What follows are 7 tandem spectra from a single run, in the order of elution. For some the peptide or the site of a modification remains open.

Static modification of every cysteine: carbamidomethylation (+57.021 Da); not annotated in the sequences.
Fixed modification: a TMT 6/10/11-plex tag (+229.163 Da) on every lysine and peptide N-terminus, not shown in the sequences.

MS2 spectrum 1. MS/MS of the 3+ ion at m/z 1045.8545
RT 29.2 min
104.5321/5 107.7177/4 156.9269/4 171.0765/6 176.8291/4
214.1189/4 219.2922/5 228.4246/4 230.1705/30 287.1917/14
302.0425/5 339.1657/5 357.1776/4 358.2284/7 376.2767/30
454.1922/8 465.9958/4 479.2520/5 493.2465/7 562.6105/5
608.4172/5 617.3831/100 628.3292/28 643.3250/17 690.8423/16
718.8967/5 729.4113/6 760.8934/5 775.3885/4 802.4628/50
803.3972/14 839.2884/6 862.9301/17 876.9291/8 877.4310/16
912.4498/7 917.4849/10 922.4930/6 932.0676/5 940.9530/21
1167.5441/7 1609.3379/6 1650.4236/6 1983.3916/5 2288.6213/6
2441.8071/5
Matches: {"GAP(+15.99)GDRGEAGPP(+15.99)GPAGFAGPP(+15.99)GADGQP(+15.99)GAK": "35%", "anything else": "65%"}
Peaks accounted for: y1+ 376.2767, y4+ 617.3831, y6+ 802.4628, y7+ 917.4849, y11++ 628.3292, b1+ 287.1917, b2+ 358.2284, b5+ 643.3250, b8++ 493.2465, b13++ 690.8423, b16++ 803.3972, b17++ 876.9291, b18++ 912.4498, b19++ 940.9530, b24++ 1167.5441, internal P(+15.99)G 171.0765, internal AGPP(+15.99) 339.1657, internal PP(+15.99)GAD 454.1922, intact tag 230.1705, b17++ isotope 877.4310

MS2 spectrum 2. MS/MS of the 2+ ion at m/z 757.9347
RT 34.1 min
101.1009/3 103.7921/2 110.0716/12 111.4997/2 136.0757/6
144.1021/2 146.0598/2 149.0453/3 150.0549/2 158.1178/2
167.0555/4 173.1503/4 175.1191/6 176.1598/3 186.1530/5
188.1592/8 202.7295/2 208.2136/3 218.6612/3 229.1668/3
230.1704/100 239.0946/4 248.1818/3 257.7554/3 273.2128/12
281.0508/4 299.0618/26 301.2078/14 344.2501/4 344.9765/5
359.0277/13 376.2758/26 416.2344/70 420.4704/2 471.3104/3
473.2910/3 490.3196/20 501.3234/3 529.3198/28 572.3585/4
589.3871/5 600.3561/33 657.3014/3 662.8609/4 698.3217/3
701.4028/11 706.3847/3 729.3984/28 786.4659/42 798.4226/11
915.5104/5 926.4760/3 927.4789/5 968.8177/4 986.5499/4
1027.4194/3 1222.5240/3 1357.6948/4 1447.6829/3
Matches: {"ADIAES(-18.01)QVNK": "90%"}
Mods: dehydration on S6 | Molecular formula: C60[13C]8H113N15[15N]2O21 | Calculated monoisotopic mass: 1513.8506 Da | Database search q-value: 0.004
Peaks accounted for: y1+ 376.2758, y2+ 490.3196, y3+ 589.3871, y5+ 786.4659, y6+ 915.5104, y7+ 986.5499, b1+ 301.2078, b2+ 416.2344, b3+ 529.3198, b4+ 600.3561, b5+ 729.3984, b6+ 798.4226, b7+ 926.4760, y2-NH3+ 473.2910, y3-NH3+ 572.3585, a1+ 273.2128, a3+ 501.3234, a5+ 701.4028, intact tag 230.1704

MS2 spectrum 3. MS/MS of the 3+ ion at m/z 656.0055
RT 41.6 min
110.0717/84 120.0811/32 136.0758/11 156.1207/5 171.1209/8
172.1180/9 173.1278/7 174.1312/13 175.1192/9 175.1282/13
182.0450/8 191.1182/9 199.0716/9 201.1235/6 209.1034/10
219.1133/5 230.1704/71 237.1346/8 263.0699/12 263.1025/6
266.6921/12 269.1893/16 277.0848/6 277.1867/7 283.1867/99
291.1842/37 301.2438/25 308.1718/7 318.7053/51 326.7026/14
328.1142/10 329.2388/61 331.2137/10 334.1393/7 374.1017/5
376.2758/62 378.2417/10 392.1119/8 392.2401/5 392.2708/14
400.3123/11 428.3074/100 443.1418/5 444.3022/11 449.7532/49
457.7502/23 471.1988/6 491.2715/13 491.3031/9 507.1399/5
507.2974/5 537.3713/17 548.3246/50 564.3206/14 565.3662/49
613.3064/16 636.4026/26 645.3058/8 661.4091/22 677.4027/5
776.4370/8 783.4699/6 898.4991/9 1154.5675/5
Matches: unknown

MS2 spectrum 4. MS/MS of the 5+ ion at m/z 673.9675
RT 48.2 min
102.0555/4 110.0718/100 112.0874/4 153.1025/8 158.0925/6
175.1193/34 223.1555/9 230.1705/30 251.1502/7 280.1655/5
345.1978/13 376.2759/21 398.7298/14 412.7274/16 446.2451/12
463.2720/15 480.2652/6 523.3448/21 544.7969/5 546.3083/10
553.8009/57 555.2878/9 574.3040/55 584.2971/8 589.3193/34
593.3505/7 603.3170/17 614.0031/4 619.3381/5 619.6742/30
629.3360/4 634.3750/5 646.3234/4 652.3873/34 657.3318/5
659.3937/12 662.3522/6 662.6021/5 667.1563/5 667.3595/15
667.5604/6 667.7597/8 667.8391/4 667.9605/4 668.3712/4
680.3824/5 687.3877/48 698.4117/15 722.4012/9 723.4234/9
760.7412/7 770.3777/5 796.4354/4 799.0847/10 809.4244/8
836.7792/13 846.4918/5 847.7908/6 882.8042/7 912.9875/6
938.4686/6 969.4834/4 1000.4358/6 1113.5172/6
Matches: {"DTQLHLDDALRGQ(+0.98)EDLKEQLAIVER via the M+1 peak": "65%", "DTQLHLDDALRGQEDLKEQ(+0.98)LAIVER via the M+1 peak": "15%", "DTQLHLDDALRGQEDLKEQLAIVER via the M+2 peak": "5%", "anything else": "15%"}
The extra dalton could be deamidation or an isotope peak.
Peaks accounted for (top candidate): y1+ 175.1193, y20+++ 847.7908, b1+ 345.1978, b2+ 446.2451, b3+ 574.3040, b4+ 687.3877, b5++ 412.7274, b8++ 584.2971, b15++ 969.4834, y1-NH3+ 158.0925, b10-NH3++ 667.8391, a3+ 546.3083, a4+ 659.3937, imm. E 102.0555, imm. H 110.0718, imm. R-NH3 112.0874, intact tag 230.1705

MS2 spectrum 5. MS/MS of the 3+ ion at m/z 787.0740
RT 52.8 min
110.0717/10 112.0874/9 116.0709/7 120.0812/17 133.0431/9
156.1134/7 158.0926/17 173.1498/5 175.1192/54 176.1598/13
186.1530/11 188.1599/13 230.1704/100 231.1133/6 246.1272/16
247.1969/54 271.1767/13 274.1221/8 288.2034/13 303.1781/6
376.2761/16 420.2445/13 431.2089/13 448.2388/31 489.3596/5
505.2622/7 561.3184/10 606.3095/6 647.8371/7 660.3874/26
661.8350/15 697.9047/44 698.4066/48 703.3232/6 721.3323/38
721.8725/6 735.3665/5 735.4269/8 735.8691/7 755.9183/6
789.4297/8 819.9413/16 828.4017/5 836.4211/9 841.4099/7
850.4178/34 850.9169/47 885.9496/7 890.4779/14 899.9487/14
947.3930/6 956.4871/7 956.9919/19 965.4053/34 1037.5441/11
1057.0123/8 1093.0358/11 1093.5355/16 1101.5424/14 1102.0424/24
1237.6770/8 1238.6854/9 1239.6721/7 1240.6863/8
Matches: {"W(+31.99)GTDEDKFTEVLCLR": "90%"}
Mods: dioxidation on W1 | Molecular formula: C98[13C]8H165N23[15N]2O33S | Calculated monoisotopic mass: 2358.1931 Da | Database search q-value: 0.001
Peaks accounted for: y1+ 175.1192, y2+ 288.2034, y4+ 561.3184, y5+ 660.3874, y6+ 789.4297, y7+ 890.4779, y8+ 1037.5441, y9++ 697.9047, y11++ 819.9413, b1+ 448.2388, b2+ 505.2622, b3+ 606.3095, b4+ 721.3323, b6+ 965.4053, b7++ 661.8350, b8++ 735.3665, b10++ 850.4178, b11++ 899.9487, b12++ 956.4871, y1-NH3+ 158.0926, y2-NH3+ 271.1767, y3-NH3+ 431.2089, b4-H2O+ 703.3232, b6-H2O+ 947.3930, b10-H2O++ 841.4099, a1+ 420.2445, internal LC-CO 246.1272, internal LC 274.1221, internal KFTE 735.4269, imm. R-NH3 112.0874, imm. F 120.0812, imm. C(cam) 133.0431, intact tag 230.1704, y9++ isotope 698.4066, b8++ isotope 735.8691, b10++ isotope 850.9169

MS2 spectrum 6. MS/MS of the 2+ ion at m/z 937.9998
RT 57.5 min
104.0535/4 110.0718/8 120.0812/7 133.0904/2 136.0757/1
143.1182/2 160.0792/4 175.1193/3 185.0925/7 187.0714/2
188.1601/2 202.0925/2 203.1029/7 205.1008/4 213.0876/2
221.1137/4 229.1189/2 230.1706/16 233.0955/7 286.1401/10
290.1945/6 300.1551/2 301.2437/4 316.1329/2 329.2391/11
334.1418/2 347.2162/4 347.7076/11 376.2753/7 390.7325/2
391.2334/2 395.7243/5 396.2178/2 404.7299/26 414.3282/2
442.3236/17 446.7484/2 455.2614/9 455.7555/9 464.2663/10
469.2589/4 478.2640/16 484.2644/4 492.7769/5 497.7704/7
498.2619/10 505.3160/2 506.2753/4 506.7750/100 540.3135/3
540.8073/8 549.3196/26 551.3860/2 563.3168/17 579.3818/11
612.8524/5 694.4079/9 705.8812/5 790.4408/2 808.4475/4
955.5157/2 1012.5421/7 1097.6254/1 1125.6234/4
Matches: {"VIHDNFGIVEGLMTT": "99%"}
Mods: only the fixed ones | Molecular formula: C81[13C]4H136N19[15N]O25S | Calculated monoisotopic mass: 1873.9811 Da | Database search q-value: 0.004
Peaks accounted for: y2+ 221.1137, b1+ 329.2391, b2+ 442.3236, b3+ 579.3818, b4+ 694.4079, b5+ 808.4475, b6+ 955.5157, b7+ 1012.5421, b7++ 506.7750, b8+ 1125.6234, b8++ 563.3168, b9++ 612.8524, b11++ 705.8812, y2-H2O+ 203.1029, y3-H2O+ 334.1418, b5-H2O+ 790.4408, b7-H2O++ 497.7704, b7-NH3++ 498.2619, a1+ 301.2437, a2+ 414.3282, a3+ 551.3860, a8+ 1097.6254, internal EG 187.0714, internal MT-CO 205.1008, internal VE 229.1189, internal MT 233.0955, internal VEG 286.1401, internal EGL 300.1551, imm. M 104.0535, imm. H 110.0718, imm. F 120.0812, intact tag 230.1706

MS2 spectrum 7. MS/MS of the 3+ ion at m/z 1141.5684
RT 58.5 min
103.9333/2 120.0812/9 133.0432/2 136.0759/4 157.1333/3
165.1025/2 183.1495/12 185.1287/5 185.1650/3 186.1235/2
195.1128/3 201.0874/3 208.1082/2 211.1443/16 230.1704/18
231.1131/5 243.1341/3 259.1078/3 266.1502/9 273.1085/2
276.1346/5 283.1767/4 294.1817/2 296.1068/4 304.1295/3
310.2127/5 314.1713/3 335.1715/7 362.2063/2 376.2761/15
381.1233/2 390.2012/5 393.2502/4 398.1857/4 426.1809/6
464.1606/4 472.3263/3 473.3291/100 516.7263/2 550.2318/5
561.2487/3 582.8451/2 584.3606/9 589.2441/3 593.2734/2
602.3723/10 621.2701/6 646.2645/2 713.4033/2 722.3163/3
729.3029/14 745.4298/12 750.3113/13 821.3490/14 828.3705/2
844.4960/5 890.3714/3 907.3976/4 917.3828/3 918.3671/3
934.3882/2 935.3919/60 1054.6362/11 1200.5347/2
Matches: {"CCAEANPPACYGTVLAEFQPLVE(+14.02)EPK": "90%"}
Mods: methylation on E23 | Molecular formula: C145[13C]8H238N34[15N]2O46S3 | Calculated monoisotopic mass: 3421.6762 Da | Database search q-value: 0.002
Peaks accounted for: y1+ 376.2761, y2+ 473.3291, y3+ 602.3723, y4+ 745.4298, y5+ 844.4960, y7+ 1054.6362, b1+ 390.2012, b2+ 550.2318, b3+ 621.2701, b4+ 750.3113, b5+ 821.3490, b6+ 935.3919, b9+ 1200.5347, y3-H2O+ 584.3606, y8-H2O++ 582.8451, b6-H2O+ 917.3828, b6-NH3+ 918.3671, a1+ 362.2063, a3+ 593.2734, a4+ 722.3163, a6+ 907.3976, internal LA-CO 157.1333, internal PL-CO 183.1495, internal LA 185.1287, internal PP 195.1128, internal AE 201.0874, internal PL 211.1443, internal VE(+14.02) 243.1341, internal PPA 266.1502, internal E(+14.02)E 273.1085, internal FQ 276.1346, internal PLV 310.2127, internal LAE 314.1713, internal CYG 381.1233, internal PPAC 426.1809, internal PPACY 589.2441, internal PPACYG 646.2645, imm. F 120.0812, imm. C(cam) 133.0432, imm. Y 136.0759, intact tag 230.1704

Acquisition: The sample derives from Mus musculus. Sample details: strain: C57BL/6 background; material: tibialis anterior muscle; health: mixed: healthy and Duchenne muscular dystrophy models; time: 80 weeks of age; multiplexed genotypes: wild type, mdx, mdx52 (3 mice each); fraction: IEF fraction 36. Proteolytic enzyme: trypsin. Spectra were acquired by HCD fragmentation; the instrument was Q Exactive.